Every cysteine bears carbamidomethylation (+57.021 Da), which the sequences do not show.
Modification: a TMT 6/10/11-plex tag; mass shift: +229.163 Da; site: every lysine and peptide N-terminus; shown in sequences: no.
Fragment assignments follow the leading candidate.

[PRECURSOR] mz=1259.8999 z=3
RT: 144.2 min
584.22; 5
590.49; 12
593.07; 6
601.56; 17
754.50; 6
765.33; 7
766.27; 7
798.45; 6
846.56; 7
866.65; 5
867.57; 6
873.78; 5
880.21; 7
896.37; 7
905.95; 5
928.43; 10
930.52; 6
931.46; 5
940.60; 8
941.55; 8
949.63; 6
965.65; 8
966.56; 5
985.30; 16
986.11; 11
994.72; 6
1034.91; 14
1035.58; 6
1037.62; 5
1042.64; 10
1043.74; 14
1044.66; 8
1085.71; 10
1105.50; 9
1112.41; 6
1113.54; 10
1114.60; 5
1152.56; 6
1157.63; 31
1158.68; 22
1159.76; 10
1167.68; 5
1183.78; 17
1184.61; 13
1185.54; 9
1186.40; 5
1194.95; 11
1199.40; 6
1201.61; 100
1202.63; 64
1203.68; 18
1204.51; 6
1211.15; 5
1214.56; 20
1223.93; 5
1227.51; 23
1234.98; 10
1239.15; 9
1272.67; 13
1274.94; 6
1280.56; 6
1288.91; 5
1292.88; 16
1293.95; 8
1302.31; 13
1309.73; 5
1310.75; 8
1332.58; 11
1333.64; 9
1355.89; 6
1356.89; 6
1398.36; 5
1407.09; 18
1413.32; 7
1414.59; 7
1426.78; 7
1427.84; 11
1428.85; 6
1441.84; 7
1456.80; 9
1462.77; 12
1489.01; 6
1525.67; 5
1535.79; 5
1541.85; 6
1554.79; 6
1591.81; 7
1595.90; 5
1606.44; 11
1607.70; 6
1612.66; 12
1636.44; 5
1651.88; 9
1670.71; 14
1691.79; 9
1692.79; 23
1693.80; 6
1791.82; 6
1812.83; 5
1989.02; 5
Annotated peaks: nothing assigned
What it could be: unidentified
Observed mass: 3776.678 Da

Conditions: Taxonomy: Homo sapiens. Recorded for this sample: run type: fraction series; strain: Jurkat; material: cells; health: T-cell acute lymphoblastic leukemia cell line; time: 4 hours; tmt channels: vehicle (DMSO) x3, ALV1 1 µM, ALV2 1 µM; fraction: 11. Digestion was done with trypsin. Instrument: Orbitrap Fusion Lumos; fragmentation: CID. Expect fragment mass errors of up to 0.5 m/z.